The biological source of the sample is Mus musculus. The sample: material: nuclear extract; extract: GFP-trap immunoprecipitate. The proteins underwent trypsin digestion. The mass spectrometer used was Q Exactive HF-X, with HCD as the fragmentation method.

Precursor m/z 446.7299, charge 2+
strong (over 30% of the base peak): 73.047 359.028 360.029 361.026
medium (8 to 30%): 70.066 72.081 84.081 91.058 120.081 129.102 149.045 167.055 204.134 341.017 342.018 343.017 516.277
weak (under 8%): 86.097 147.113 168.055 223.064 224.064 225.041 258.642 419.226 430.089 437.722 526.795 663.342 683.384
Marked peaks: 147.11 = y1; 204.13 = y2; 419.23 = y4; 516.28 = y5; 258.64 = y5 2+; 663.34 = y6; 129.10 = y1-H2O; 437.72 = p-H2O 2+; 70.07 = immonium P; 84.08 = immonium K-NH3; 120.08 = immonium F
Putative peptide: QTFPSQGK
Confidence: fairly high, 90%
Modifications: none
Elemental formula: C39H61N11O13
Calculated mass: 891.4450 Da
Precursor error: +0.2 ppm
Share of listed intensity explained: 19%
Bond coverage: 5 of 7
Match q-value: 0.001
Source protein: Bromodomain adjacent to zinc finger domain protein 2B (Baz2b, A2AUY4)
Species: Mus musculus
Observed mass: 891.445 Da
Order not fixed by the main ion series: Q1-T2, S5-Q6